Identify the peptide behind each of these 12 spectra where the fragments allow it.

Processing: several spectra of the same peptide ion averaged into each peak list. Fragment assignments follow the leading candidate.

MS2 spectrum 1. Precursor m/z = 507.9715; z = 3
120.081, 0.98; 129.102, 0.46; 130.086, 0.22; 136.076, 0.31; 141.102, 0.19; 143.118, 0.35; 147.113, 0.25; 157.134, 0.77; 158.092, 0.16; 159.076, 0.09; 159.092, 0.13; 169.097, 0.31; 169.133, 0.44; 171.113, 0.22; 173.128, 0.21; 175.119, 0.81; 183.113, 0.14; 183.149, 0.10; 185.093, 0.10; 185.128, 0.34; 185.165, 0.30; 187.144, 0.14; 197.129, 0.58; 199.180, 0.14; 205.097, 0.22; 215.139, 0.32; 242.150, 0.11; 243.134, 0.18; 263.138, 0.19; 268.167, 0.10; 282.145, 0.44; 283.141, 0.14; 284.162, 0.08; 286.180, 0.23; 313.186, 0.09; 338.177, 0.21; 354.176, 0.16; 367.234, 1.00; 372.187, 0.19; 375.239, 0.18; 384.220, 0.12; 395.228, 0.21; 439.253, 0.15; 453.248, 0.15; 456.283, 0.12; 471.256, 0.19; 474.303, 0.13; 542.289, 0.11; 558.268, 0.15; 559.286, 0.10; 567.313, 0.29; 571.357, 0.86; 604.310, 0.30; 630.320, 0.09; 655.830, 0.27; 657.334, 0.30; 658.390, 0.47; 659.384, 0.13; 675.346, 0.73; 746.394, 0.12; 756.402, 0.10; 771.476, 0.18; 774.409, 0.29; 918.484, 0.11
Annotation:
m/z 571.357: y5
m/z 175.119: y1
m/z 157.134: a2
m/z 658.390: y6
m/z 185.128: b2
m/z 567.313: int. PVIEQ
m/z 286.180: y5^2
m/z 375.239: y3
m/z 771.476: y7
m/z 158.092: y1-NH3
m/z 439.253: int. PVIE
m/z 659.384: y6+i
m/z 474.303: y4
m/z 284.162: int. SPV
Peptide call: ALPVIEQISPVLSR
Reliability: secure, 99%
Residues the ladder does not order: A1-L2, P3-Q7, L12-S13

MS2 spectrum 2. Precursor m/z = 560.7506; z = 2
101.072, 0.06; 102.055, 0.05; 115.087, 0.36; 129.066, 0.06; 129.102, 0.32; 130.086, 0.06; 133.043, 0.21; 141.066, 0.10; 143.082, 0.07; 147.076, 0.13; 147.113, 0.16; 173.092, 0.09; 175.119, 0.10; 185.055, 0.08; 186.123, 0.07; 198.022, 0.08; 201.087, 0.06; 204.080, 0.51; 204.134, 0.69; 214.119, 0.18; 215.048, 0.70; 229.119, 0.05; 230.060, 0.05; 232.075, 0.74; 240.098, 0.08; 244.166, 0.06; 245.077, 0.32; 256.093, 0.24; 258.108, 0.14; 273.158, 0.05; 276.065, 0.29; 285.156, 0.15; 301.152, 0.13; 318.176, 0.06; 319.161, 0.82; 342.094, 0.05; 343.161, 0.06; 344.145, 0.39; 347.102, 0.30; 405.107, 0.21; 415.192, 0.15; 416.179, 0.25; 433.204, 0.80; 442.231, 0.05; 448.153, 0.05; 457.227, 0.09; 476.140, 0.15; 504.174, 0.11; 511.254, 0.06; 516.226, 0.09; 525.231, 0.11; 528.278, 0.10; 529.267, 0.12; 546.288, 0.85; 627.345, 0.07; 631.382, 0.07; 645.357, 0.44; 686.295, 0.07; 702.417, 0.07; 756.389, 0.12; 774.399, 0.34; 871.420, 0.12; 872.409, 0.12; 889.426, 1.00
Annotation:
m/z 889.426: y8
m/z 546.288: y5
m/z 319.161: y3
m/z 433.204: y4
m/z 232.075: b2
m/z 204.134: y2
m/z 204.080: a2
m/z 645.357: y6
m/z 344.145: int. DEV
m/z 774.399: y7
m/z 245.077: int. DE
m/z 129.102: y1-H2O
m/z 347.102: b3
m/z 276.065: int. C[+57.0215]D
m/z 416.179: y4-NH3
m/z 133.043: Imm-C(cam)
m/z 405.107: int. C[+57.0215]DE
m/z 147.113: y1
m/z 415.192: y4-H2O
m/z 476.140: b4
m/z 301.152: y3-H2O
m/z 756.389: y7-H2O
m/z 872.409: y8-H2O+i
m/z 529.267: y5-NH3
m/z 871.420: y8-H2O
m/z 504.174: int. C[+57.0215]DEV
m/z 525.231: y9^2
m/z 516.226: y9-H2O^2
m/z 457.227: int. DEVL
m/z 186.123: y2-H2O
m/z 343.161: int. LNN[+0.9840]
m/z 130.086: y1-NH3
m/z 448.153: a4
m/z 229.119: int. EV
m/z 442.231: int. VLNN[+0.9840]
m/z 102.055: Imm-E
Peptide call: AC[+57.0215]DEVLNN[+0.9840]GK
Reliability: probable, 95%
Residues the ladder does not order: none

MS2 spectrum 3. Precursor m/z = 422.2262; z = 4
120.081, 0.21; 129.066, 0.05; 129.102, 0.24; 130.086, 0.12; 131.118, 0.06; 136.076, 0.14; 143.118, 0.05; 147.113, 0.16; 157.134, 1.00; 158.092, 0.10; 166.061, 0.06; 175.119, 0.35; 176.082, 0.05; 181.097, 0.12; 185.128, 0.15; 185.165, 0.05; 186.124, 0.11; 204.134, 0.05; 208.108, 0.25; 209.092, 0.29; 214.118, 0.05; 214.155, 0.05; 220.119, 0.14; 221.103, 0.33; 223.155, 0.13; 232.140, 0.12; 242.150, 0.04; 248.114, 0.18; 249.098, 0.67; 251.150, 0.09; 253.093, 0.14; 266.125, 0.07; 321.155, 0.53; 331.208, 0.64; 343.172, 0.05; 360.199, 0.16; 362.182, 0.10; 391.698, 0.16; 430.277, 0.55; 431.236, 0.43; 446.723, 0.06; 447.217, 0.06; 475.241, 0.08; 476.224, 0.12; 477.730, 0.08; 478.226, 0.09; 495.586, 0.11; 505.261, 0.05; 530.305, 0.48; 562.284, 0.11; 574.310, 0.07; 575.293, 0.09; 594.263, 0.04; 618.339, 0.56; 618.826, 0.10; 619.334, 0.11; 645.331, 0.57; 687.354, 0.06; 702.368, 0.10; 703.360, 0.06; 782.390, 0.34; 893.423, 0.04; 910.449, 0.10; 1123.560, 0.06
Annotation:
m/z 157.134: a2
m/z 645.331: y6
m/z 530.305: y5
m/z 431.236: y4
m/z 175.119: y1
m/z 782.390: y7
m/z 360.199: y3
m/z 391.698: y7^2
m/z 185.128: b2
m/z 232.140: y2
m/z 619.334: y11^2+i
m/z 562.284: y10^2
m/z 910.449: y8
m/z 158.092: y1-NH3
m/z 618.826: y11^2
m/z 687.354: y12^2
m/z 1123.560: y10
m/z 446.723: y8-H2O^2
m/z 447.217: y8-NH3^2
m/z 343.172: y3-NH3
m/z 505.261: y9^2
m/z 893.423: y8-NH3
Peptide call: AIQHINVQHDVAQGR
Reliability: secure, 99%
Residues the ladder does not order: A1-I2

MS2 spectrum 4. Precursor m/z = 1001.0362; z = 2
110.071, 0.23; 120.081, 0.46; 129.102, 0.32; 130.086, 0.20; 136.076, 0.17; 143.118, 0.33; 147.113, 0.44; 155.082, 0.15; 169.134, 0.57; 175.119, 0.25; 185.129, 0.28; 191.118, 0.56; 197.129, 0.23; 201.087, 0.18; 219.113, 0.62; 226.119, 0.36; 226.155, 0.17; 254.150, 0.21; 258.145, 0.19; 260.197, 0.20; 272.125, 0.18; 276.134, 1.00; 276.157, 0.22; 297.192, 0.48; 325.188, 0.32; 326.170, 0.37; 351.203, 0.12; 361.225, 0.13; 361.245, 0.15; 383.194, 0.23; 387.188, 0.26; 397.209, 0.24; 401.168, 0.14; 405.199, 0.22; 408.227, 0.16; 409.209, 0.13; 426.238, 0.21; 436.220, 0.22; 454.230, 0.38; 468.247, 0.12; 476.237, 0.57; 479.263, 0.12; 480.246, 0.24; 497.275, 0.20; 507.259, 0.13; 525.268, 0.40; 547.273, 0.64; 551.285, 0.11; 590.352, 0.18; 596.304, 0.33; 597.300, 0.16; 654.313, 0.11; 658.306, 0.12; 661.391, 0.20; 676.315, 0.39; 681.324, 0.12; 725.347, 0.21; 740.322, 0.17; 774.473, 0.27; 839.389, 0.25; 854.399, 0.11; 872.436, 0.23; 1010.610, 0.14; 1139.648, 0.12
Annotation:
m/z 276.134: b3
m/z 219.113: b2
m/z 191.118: a2
m/z 120.081: Imm-F
m/z 147.113: y1
m/z 129.102: y1-H2O
m/z 774.473: y7
m/z 110.071: Imm-H
m/z 661.391: y6
m/z 130.086: y1-NH3
m/z 260.197: y2
m/z 590.352: y5
m/z 361.245: y3
m/z 1010.610: y9
m/z 479.263: int. EHVL
m/z 1139.648: y10
Peptide call: AFGIGTSEVEHVLATQTLK
Reliability: secure, 99%
Residues the ladder does not order: A1-F2, I4-V9, H11-V12, T15-Q16

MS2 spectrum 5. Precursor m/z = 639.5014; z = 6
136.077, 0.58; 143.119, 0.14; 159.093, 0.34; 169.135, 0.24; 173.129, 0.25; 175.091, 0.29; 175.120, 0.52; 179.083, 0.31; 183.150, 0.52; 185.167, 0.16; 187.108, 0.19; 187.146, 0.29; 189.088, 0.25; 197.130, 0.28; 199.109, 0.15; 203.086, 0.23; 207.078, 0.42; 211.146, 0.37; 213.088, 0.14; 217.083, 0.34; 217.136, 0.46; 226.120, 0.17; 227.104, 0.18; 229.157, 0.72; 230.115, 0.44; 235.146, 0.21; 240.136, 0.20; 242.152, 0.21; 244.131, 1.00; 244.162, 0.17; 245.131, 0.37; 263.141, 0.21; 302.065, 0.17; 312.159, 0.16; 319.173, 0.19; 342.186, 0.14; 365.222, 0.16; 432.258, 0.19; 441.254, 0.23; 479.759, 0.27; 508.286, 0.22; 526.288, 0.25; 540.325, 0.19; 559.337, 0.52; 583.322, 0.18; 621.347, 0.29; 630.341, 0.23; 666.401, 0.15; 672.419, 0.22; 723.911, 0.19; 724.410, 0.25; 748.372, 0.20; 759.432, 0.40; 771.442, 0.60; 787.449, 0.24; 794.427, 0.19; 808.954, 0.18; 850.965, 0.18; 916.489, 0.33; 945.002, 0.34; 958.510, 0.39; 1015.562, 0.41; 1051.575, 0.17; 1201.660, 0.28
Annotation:
m/z 559.337: y5
m/z 175.120: y1
m/z 945.002: y17^2
m/z 916.489: y8
m/z 175.091: a2
m/z 1201.660: y11
m/z 787.449: y7
m/z 630.341: y17^3
m/z 203.086: b2
m/z 672.419: y6
m/z 850.965: y15^2
Peptide call: AMLQDIATLTGGTVISEEIGMELEKATLEDLGQAKR
Reliability: probable, 90%
Residues the ladder does not order: A1-M2, L3-I19, G20-M21, E22-K25, A26-L28, G32-K35

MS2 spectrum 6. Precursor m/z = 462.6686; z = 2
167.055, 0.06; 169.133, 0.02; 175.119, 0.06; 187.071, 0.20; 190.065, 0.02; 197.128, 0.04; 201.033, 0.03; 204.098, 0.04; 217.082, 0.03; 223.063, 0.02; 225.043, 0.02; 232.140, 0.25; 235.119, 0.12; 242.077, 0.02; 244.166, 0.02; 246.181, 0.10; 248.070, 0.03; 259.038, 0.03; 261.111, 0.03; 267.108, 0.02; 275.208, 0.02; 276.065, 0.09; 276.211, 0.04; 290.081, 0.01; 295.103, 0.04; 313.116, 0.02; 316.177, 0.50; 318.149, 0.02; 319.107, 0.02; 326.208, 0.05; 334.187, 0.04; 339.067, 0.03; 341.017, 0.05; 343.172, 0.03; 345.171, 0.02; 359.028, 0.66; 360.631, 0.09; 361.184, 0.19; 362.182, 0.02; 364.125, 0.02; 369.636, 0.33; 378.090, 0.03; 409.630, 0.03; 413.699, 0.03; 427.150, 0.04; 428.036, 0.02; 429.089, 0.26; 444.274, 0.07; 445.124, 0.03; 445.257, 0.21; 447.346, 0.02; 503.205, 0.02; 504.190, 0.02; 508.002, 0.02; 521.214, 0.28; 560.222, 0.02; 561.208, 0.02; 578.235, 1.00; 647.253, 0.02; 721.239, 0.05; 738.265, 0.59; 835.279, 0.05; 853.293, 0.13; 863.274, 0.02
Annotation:
m/z 578.235: y5
m/z 738.265: y6
m/z 369.636: y6^2
m/z 521.214: y4
m/z 232.140: y2
m/z 187.071: b2
m/z 361.184: y3
m/z 853.293: y7
m/z 276.065: int. DC[+57.0215]
m/z 360.631: y6-H2O^2
m/z 175.119: y1
m/z 721.239: y6-NH3
m/z 835.279: y7-H2O
m/z 427.150: y7^2
m/z 343.172: y3-H2O
m/z 378.090: int. C[+57.0215]GC[+57.0215]
m/z 248.070: int. DC[+57.0215]-CO
m/z 261.111: y4^2
m/z 319.107: a3
m/z 561.208: y5-NH3
m/z 503.205: y4-H2O
m/z 504.190: y4-NH3
m/z 560.222: y5-H2O
m/z 362.182: y3+i
m/z 290.081: int. C[+57.0215]E
Peptide call: ADC[+57.0215]GC[+57.0215]EGR
Reliability: secure, 99%
Residues the ladder does not order: none

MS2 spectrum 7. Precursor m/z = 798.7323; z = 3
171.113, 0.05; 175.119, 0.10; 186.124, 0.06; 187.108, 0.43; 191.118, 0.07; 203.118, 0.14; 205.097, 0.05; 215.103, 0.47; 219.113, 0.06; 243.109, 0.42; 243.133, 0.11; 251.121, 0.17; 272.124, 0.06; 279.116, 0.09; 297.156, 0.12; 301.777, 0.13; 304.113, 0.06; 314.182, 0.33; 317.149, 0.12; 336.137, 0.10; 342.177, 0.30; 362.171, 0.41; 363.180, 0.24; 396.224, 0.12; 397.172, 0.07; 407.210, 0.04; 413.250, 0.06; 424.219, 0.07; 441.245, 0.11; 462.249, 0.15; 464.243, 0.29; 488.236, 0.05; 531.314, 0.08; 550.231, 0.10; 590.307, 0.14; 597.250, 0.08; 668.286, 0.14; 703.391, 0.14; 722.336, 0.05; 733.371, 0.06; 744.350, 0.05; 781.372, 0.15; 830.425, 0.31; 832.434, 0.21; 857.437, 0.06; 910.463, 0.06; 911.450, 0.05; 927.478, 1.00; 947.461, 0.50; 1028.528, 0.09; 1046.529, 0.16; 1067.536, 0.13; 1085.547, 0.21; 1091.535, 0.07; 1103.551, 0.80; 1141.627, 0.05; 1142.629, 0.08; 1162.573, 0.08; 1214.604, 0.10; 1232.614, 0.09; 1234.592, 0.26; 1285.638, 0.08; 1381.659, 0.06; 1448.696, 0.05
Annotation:
m/z 927.478: y9
m/z 243.109: b3
m/z 314.182: a4
m/z 830.425: y8
m/z 342.177: b4
m/z 464.243: y9^2
m/z 1085.547: y11
m/z 1067.536: y11-H2O
m/z 441.245: b5
m/z 1214.604: y12-H2O
m/z 1028.528: y10
m/z 1232.614: y12
m/z 531.314: y5
m/z 597.250: int. PPSDAE
m/z 1285.638: y13-H2O
m/z 1162.573: b12
m/z 424.219: b5-NH3
m/z 1091.535: b11
m/z 397.172: int. PPSD
m/z 413.250: a5
m/z 857.437: b9
m/z 272.124: int. AEA
m/z 304.113: int. TSD
m/z 733.371: y7
m/z 910.463: b10-H2O
m/z 911.450: b10-NH3
m/z 744.350: b8
m/z 1448.696: y14-H2O
Peptide call: AGNVVTSDIAYAFGTPPSDAEAIK
Reliability: secure, 99%
Residues the ladder does not order: A1-N3, T6-D8, A10-Y11, S18-D19, A20-K24

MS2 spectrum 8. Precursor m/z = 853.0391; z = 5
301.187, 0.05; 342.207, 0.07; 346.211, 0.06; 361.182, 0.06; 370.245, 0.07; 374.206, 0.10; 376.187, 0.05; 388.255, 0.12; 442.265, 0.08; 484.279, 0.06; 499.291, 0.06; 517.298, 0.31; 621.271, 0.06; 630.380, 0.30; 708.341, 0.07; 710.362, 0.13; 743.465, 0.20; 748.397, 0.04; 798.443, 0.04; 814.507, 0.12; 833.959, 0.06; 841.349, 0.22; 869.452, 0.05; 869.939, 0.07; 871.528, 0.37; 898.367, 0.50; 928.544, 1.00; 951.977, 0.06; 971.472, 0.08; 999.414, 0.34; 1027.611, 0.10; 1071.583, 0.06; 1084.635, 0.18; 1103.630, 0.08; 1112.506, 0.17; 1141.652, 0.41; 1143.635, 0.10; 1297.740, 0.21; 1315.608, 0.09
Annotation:
m/z 898.367: y8
m/z 999.414: y9
m/z 841.349: y7
m/z 1112.506: y10
m/z 442.265: b5
m/z 342.207: int. VEI
m/z 1071.583: b11
m/z 361.182: y3
m/z 621.271: y5
m/z 748.397: b15^2
Peptide call: AGSLLVTSADRPDVLVAAC[+57.0215]LAAMNGVEIGALLLTGGYEMDAR
Reliability: uncertain, 60%
Alternatives: something else [uncertain, 40%]

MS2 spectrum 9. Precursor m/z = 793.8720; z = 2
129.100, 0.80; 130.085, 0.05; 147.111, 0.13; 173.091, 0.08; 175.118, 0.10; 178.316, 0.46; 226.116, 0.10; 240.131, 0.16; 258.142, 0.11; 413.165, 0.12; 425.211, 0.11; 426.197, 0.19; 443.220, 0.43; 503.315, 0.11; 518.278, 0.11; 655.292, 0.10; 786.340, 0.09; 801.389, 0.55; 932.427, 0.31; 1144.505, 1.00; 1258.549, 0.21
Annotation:
m/z 1144.505: y10
m/z 129.100: y1-H2O
m/z 801.389: y7
m/z 443.220: b4
m/z 932.427: y8
m/z 1258.549: y11
m/z 426.197: b4-NH3
m/z 147.111: y1
m/z 413.165: int. PADE
m/z 425.211: b4-H2O
m/z 258.142: y2-H2O
m/z 518.278: y4
m/z 655.292: b6
m/z 786.340: b7
m/z 173.091: a2
m/z 130.085: y1-NH3
Peptide call: AEKNPDMPADELEK
Reliability: probable, 90%
Residues the ladder does not order: A1-K3, P5-D6, P8-D10, E11-E13

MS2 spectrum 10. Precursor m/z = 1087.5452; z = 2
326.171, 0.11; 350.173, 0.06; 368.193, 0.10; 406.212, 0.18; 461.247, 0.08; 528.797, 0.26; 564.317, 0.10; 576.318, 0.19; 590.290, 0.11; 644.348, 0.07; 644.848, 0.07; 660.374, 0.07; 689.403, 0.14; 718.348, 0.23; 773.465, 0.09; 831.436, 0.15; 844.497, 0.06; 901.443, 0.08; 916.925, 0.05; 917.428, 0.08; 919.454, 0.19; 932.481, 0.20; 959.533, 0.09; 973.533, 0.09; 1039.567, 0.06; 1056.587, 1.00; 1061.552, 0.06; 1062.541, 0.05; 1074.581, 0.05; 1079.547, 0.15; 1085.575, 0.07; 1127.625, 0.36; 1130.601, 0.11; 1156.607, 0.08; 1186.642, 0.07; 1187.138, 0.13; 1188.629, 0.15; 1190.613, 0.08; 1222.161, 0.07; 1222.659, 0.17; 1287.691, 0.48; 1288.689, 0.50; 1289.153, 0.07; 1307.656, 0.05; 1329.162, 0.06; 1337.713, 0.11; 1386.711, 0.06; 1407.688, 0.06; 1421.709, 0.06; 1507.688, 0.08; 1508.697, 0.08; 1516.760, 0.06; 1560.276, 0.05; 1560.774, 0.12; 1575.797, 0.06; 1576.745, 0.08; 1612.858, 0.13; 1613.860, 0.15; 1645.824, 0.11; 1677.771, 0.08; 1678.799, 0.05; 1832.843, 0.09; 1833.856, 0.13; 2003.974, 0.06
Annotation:
m/z 1056.587: y10
m/z 1127.625: y11
m/z 528.797: y10^2
m/z 718.348: b7
m/z 576.318: y5
m/z 406.212: y3
m/z 689.403: y6
m/z 368.193: int. PGNV
m/z 564.317: y11^2
m/z 959.533: y9
m/z 1421.709: b15-CH4SO
m/z 1039.567: y10-NH3
Peptide call: AIAM[+15.9949]VESDDVAPGNVLGIMQK
Reliability: probable, 90%
Residues the ladder does not order: A1-S7, D8-V10, G13-V15, G17-I18, M19-K21

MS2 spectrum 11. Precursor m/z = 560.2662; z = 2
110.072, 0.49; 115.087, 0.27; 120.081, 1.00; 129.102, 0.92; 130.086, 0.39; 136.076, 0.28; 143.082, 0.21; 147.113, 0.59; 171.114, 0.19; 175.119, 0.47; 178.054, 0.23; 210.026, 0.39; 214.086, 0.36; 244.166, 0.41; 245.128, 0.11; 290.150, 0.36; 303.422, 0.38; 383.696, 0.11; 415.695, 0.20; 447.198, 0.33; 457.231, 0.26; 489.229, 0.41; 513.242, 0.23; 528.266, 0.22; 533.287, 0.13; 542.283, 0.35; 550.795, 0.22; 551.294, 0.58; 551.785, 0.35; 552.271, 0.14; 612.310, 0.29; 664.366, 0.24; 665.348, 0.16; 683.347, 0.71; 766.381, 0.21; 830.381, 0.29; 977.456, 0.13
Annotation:
m/z 120.081: Imm-F
m/z 129.102: y1-H2O
m/z 683.347: y6
m/z 147.113: y1
m/z 110.072: Imm-H
m/z 489.229: y8^2
m/z 130.086: y1-NH3
m/z 290.150: b3
m/z 612.310: y5
m/z 830.381: y7
m/z 115.087: a2
m/z 457.231: y8-CH4SO^2
m/z 513.242: y4
m/z 528.266: prec-CH4SO^2
m/z 766.381: y7-CH4SO
m/z 143.082: b2
m/z 415.695: y7^2
m/z 171.114: int. AV
m/z 977.456: y8
m/z 383.696: y7-CH4SO^2
Peptide call: AAFM[+15.9949]AVDNHK
Reliability: secure, 99%
Residues the ladder does not order: D7-H9

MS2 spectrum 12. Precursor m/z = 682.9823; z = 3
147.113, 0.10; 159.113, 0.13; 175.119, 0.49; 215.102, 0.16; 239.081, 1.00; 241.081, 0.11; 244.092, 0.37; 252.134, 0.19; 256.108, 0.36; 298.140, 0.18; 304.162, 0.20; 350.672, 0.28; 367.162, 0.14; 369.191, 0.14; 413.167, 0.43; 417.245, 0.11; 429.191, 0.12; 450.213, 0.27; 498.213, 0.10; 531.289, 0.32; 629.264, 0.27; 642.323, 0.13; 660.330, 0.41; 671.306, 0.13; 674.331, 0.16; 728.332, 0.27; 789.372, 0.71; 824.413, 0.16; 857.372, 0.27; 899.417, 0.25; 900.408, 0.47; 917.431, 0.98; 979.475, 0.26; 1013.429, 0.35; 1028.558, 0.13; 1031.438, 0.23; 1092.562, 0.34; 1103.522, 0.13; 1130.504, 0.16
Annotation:
m/z 917.431: y7
m/z 789.372: y6
m/z 175.119: y1
m/z 900.408: y7-NH3
m/z 660.330: y5
m/z 244.092: b3
m/z 1013.429: b10-H2O
m/z 531.289: y4
m/z 450.213: y7-H2O^2
m/z 857.372: b8
m/z 629.264: b6
m/z 728.332: b7
m/z 899.417: y7-H2O
m/z 1031.438: b10
m/z 304.162: y2
m/z 1130.504: b11
m/z 215.102: int. DV
m/z 1103.522: y9
m/z 642.323: y5-H2O
m/z 429.191: b8^2
m/z 417.245: y3
Peptide call: ADGRNDVESSVQEENLER
Reliability: secure, 99%
Residues the ladder does not order: A1-G3, R4-D6

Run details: Species sampled: Escherichia coli. Fragmentation: HCD.